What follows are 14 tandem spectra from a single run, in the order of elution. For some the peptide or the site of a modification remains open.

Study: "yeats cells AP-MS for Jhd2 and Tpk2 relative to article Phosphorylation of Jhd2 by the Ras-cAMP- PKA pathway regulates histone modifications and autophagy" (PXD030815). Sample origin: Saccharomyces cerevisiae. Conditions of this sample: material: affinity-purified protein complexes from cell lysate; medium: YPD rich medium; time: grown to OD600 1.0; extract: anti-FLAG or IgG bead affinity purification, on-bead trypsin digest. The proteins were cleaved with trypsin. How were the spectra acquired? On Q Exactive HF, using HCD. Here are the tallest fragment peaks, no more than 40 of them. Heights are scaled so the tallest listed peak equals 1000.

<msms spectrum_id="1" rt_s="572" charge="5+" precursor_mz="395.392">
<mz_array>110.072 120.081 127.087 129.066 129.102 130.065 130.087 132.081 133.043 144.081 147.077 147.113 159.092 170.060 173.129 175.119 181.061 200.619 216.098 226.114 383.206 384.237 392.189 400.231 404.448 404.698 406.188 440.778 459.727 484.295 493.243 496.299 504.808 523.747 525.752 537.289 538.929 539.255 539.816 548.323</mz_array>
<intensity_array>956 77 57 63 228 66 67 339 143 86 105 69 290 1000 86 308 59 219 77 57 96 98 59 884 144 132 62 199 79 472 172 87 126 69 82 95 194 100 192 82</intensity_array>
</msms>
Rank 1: WATHGRPEQVNC[Carbamidomethyl]HPQR
Match confidence: 90%
Labelled peaks: 110.072 [imm. H]; 133.043 [imm. C(cam)]; 159.092 [imm. W]; 175.119 [y1]; 200.619 [y3++]; 383.206 [y3-NH3]; 400.231 [y3]; 406.188 [y6++]; 493.243 [y12+++]; 523.747 [b9-NH3++]; 537.289 [y4]; 538.929 [y13+++]

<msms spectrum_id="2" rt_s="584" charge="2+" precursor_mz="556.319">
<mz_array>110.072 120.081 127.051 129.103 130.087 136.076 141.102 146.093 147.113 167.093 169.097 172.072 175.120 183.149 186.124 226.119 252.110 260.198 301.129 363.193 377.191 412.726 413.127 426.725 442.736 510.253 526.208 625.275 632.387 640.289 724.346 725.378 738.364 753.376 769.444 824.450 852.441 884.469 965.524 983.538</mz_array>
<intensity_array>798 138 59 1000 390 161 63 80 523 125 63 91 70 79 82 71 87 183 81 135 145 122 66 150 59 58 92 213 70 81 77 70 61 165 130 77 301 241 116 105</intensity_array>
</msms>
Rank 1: KVDHC[Carbamidomethyl]IVIK
Match confidence: 99%
Labelled peaks: 110.072 [imm. H]; 129.103 [y1-H2O]; 130.087 [y1-NH3]; 147.113 [y1]; 260.198 [y2]; 377.191 [b6++]; 413.127 [int(DHC[Carbamidomethyl])]; 426.725 [b7++]; 442.736 [y7++]; 510.253 [int(HC[Carbamidomethyl]IV)]; 526.208 [int(DHC[Carbamidomethyl]I)]; 632.387 [y5]; 640.289 [b5]; 725.378 [a6]; 753.376 [b6]; 769.444 [y6]; 824.450 [a7]; 852.441 [b7]; 884.469 [y7]; 965.524 [b8]; 983.538 [y8]

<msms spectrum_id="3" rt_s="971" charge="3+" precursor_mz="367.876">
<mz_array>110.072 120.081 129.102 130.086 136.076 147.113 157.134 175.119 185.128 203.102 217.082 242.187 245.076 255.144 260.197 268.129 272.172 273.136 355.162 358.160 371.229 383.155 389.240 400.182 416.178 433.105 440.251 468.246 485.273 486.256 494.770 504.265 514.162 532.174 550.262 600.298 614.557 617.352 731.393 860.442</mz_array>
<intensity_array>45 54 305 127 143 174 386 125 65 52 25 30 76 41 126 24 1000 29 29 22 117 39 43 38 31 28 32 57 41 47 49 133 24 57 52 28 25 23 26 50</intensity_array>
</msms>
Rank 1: IKENLDELK
Match confidence: 99%
Labelled peaks: 129.102 [y1-H2O]; 130.086 [y1-NH3]; 147.113 [y1]; 242.187 [b2]; 260.197 [y2]; 358.160 [int(LDE)]; 371.229 [b3]; 389.240 [y3]; 468.246 [b4-NH3]; 485.273 [b4]; 486.256 [y4-H2O]; 494.770 [y8++]; 504.265 [y4]; 617.352 [y5]; 731.393 [y6]; 860.442 [y7]

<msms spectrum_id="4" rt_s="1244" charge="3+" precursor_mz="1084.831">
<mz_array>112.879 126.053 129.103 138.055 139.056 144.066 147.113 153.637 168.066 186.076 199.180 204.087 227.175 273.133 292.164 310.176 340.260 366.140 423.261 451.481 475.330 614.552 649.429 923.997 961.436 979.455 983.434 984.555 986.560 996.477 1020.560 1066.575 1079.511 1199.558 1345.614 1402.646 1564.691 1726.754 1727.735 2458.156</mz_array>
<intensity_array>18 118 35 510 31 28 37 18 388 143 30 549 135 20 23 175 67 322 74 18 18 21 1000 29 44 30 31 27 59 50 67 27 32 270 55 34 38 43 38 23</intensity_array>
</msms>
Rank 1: none found

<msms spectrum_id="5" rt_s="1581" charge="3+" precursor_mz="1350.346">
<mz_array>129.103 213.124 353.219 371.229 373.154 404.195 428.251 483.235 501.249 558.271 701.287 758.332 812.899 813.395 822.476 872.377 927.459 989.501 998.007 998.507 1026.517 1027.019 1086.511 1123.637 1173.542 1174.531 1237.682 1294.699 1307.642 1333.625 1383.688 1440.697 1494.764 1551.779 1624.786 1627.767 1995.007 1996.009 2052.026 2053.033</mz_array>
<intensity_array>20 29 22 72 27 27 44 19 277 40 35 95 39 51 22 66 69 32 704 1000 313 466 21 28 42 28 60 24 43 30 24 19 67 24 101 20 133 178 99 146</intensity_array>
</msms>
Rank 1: unidentified

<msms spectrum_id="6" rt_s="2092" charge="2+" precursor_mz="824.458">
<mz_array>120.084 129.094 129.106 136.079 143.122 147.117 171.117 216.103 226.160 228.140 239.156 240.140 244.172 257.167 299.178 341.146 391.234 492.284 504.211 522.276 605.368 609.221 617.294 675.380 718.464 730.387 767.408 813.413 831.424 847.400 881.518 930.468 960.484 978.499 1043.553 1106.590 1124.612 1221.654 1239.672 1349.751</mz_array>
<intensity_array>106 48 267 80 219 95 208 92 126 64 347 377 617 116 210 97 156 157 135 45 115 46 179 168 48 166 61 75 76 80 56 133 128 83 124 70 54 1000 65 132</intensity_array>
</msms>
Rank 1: AVQKPNEYIITFPK
Match confidence: 99%
Labelled peaks: 341.146 [int(PNE)]; 391.234 [y3]; 492.284 [y4]; 504.211 [int(PNEY)]; 522.276 [b9++]; 605.368 [y5]; 617.294 [int(PNEYI)]; 675.380 [y11++]; 767.408 [b7]; 881.518 [y7]; 930.468 [b8]; 1043.553 [b9]; 1106.590 [y9-H2O]; 1124.612 [y9]; 1221.654 [y10]; 1239.672 [b11-H2O]; 1349.751 [y11]

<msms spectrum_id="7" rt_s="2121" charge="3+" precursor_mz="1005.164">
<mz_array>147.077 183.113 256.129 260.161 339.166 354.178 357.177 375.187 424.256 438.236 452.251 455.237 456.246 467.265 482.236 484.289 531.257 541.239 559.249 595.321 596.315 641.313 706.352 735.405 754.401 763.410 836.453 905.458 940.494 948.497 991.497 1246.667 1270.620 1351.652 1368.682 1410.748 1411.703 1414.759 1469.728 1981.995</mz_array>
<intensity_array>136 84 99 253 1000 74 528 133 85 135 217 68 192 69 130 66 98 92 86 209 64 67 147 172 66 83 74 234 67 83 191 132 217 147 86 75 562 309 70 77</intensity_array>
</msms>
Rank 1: unknown

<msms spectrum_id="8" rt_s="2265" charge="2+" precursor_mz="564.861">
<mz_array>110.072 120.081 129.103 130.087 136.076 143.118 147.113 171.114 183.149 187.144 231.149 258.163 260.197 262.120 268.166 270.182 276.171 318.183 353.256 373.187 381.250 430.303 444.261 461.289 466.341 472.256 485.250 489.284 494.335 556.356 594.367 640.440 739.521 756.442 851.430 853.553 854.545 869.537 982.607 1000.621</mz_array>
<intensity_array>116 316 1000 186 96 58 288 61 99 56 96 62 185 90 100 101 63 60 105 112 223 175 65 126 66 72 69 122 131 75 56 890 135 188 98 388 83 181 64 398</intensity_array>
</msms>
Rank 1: KFNVPIGLLK
Match confidence: 99%
Labelled peaks: 120.081 [imm. F]; 129.103 [y1-H2O]; 130.087 [y1-NH3]; 143.118 [int(IG-CO)]; 147.113 [y1]; 171.114 [int(IG)]; 258.163 [b2-H2O]; 260.197 [y2]; 262.120 [int(FN)]; 268.166 [int(PIG)]; 276.171 [b2]; 373.187 [b3-NH3]; 381.250 [int(PIGL)]; 430.303 [y4]; 461.289 [a4]; 472.256 [b4-NH3]; 489.284 [b4]; 494.335 [int(PIGLL)]; 640.440 [y6]; 756.442 [b7]; 853.553 [y8]; 982.607 [b9]; 1000.621 [y9]

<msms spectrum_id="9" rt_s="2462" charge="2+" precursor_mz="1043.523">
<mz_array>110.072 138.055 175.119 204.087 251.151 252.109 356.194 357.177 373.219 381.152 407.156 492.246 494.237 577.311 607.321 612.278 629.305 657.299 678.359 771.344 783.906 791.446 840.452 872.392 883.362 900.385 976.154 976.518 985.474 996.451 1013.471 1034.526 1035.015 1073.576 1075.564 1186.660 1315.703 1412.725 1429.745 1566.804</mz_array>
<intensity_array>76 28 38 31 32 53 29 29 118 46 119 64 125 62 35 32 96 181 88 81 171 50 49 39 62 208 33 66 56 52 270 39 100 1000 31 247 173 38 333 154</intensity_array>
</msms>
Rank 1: YGADIHNELPGQITGFPTR
Match confidence: 99%
Labelled peaks: 110.072 [imm. H]; 175.119 [y1]; 251.151 [int(IH)]; 252.109 [int(HN)]; 356.194 [y3-NH3]; 357.177 [int(NEL)]; 373.219 [y3]; 381.152 [int(HNE)]; 407.156 [b4]; 494.237 [int(IHNE)]; 577.311 [y5]; 629.305 [a6]; 657.299 [b6]; 678.359 [y6]; 771.344 [b7]; 783.906 [y14++]; 791.446 [y7]; 840.452 [y15++]; 872.392 [a8]; 883.362 [b8-NH3]; 900.385 [b8]; 976.518 [y9]; 985.474 [a9]; 996.451 [b9-NH3]; 1013.471 [b9]; 1034.526 [p-H2O++]; 1035.015 [p-NH3++]; 1073.576 [y10]; 1186.660 [y11]; 1315.703 [y12]; 1412.725 [y13-NH3]; 1429.745 [y13]; 1566.804 [y14]

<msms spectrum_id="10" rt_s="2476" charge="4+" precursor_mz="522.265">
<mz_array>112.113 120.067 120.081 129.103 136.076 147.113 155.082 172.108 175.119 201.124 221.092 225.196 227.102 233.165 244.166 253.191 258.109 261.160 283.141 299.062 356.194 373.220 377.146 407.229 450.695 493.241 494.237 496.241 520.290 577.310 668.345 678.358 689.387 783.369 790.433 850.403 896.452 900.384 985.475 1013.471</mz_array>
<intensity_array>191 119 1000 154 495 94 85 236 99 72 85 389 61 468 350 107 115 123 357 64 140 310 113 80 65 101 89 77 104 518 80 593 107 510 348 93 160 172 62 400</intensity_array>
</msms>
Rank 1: YGADIHNELPGQITGFPTR
Match confidence: 90%
Labelled peaks: 120.081 [imm. F]; 136.076 [imm. Y]; 155.082 [int(PG)]; 175.119 [y1]; 221.092 [b2]; 283.141 [int(PGQ)]; 356.194 [y3-NH3]; 373.220 [y3]; 450.695 [b8++]; 494.237 [int(IHNE)]; 520.290 [y4]; 577.310 [y5]; 678.358 [y6]; 900.384 [b8]; 985.475 [a9]; 1013.471 [b9]

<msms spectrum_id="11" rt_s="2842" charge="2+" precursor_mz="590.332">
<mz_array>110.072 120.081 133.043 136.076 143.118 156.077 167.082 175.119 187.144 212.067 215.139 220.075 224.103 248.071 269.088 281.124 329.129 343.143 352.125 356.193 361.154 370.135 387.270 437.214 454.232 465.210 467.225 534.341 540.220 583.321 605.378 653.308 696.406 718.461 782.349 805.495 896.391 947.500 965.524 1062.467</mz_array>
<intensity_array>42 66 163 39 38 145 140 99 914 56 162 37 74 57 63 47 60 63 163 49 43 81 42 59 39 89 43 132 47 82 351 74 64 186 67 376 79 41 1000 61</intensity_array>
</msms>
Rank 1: TIC[Carbamidomethyl]SIAFVLR
Match confidence: 99%
Labelled peaks: 120.081 [imm. F]; 133.043 [imm. C(cam)]; 175.119 [y1]; 187.144 [a2]; 215.139 [b2]; 220.075 [int(C[Carbamidomethyl]S-CO)]; 248.071 [int(C[Carbamidomethyl]S)]; 343.143 [int(IC[Carbamidomethyl]S-H2O)]; 361.154 [int(IC[Carbamidomethyl]S)]; 387.270 [y3]; 534.341 [y4]; 605.378 [y5]; 718.461 [y6]; 805.495 [y7]; 965.524 [y8]

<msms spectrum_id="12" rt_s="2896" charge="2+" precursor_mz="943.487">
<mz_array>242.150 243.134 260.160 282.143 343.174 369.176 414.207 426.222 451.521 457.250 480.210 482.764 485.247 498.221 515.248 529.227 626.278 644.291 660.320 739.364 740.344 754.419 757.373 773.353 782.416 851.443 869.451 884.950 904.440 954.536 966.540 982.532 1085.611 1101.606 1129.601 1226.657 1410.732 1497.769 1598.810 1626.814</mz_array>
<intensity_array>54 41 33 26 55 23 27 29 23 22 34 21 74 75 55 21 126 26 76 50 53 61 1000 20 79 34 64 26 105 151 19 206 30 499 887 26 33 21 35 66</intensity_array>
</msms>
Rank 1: unknown

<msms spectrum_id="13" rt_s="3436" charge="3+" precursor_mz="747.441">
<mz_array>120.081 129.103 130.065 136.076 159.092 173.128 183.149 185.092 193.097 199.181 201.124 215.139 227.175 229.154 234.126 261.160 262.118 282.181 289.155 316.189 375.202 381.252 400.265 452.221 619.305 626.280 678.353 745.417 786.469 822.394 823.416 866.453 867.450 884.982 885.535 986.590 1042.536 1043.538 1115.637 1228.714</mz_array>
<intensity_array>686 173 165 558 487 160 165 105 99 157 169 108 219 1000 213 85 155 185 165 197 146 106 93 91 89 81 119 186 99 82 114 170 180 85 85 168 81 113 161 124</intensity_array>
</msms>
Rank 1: unidentified

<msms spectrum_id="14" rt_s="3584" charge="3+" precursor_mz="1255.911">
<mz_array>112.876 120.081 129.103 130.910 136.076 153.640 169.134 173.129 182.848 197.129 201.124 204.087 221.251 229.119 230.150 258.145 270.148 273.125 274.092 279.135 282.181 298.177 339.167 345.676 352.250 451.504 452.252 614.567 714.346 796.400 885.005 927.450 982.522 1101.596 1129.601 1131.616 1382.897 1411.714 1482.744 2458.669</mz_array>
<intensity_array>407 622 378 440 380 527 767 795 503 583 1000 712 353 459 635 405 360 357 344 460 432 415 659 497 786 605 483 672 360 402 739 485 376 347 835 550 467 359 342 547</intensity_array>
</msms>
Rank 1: no confident match